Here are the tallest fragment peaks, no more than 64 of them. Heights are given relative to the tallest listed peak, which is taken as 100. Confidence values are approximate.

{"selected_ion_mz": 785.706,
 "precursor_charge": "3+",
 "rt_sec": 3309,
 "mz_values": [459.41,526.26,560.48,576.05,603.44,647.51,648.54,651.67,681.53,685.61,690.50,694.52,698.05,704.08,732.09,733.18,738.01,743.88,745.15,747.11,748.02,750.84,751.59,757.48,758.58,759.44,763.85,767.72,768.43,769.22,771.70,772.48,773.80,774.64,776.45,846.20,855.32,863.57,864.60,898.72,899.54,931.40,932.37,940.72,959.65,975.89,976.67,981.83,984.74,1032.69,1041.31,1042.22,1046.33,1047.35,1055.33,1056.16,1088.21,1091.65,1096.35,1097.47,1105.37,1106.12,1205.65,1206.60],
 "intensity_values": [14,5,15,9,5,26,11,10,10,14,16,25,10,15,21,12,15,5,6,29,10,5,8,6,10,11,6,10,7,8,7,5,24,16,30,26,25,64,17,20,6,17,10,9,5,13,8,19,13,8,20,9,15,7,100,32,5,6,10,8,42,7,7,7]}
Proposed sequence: FVFTPHM[+15.9949]EAEC[+71.0371]LSESTALQK [90%]
Modified residues: oxidation on M7 and propionamide on C11
Formula: C103H159N25O34S2
Theoretical neutral mass: 2354.0923 Da
Precursor neutral mass: 2354.096 Da
Peak labels: 459.41 = y4, 560.48 = y5, 576.05 = y10^2, 603.44 = b10^2, 647.51 = y6, 648.54 = y6 isotope, 681.53 = b11-H2O^2, 690.50 = b11^2, 704.08 = y18^3, 738.01 = b12-H2O^2, 747.11 = b12^2, 759.44 = y7-NH3, 776.45 = y7, 846.20 = b14-H2O^2, 855.32 = b14^2, 863.57 = y8, 864.60 = y8 isotope, 898.72 = b15^2, 959.65 = y9-NH3, 981.83 = y17^2, 984.74 = b17^2, 1041.31 = b18^2, 1055.33 = y18^2, 1105.37 = b19^2, 1205.65 = b10

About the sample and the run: The specimen is from Mus musculus. Sample details: run type: fraction series; material: brain; extract: whole proteome, in-gel tryptic digest; fraction: 2. The peptides come from proteins digested with trypsin. Fragmentation by CID; spectra measured on LTQ Orbitrap. Low-resolution MS/MS; allow 0.5 m/z on fragment masses.